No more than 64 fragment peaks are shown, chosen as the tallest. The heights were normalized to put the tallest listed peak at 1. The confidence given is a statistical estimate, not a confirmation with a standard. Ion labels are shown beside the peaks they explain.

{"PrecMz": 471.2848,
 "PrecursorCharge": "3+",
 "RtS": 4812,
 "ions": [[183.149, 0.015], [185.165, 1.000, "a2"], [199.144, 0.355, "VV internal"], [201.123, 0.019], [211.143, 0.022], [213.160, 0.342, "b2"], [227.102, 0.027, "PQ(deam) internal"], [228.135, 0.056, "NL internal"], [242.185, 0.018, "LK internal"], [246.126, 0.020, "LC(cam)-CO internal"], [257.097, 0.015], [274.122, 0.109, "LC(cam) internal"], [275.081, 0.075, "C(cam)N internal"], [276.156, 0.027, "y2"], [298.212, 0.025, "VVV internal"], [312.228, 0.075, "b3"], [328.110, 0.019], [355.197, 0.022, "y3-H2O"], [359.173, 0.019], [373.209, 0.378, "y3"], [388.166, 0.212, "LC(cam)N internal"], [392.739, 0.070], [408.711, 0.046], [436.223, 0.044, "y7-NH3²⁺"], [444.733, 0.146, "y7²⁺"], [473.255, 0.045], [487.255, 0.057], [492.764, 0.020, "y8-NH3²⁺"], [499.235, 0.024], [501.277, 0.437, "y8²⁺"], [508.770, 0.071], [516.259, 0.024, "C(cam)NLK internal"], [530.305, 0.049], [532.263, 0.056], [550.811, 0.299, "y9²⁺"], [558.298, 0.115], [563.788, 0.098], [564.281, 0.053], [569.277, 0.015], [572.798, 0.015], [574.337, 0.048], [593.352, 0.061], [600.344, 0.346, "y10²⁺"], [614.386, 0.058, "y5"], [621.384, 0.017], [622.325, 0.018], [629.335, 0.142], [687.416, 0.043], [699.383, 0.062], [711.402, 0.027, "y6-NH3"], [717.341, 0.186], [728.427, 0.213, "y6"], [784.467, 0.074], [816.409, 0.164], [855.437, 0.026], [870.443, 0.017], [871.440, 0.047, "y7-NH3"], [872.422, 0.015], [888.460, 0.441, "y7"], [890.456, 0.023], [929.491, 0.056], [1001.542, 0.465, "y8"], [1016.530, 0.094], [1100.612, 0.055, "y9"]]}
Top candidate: LVVVLC(cam)NLKPQ(deam)K
P(correct): 0.99
Other possibilities: -
Mass error: +4.0 ppm | Bond coverage: 8 of 11 | Protein: Tyrosine--tRNA ligase, cytoplasmic (YARS1, P54577) | Species: Homo sapiens | Order not shown by the fragments: L1-V2, L8-K9, Q11-K12

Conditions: Sample source (organism): Homo sapiens. Experimental condition: run type: fraction series; material: cell lysate tryptic digest; method: 2D SCX-RP UHPLC-MS/MS, long gradients; fraction: SCX 100 mM salt step. Protein digestion was performed with trypsin. The method of fragmentation was HCD.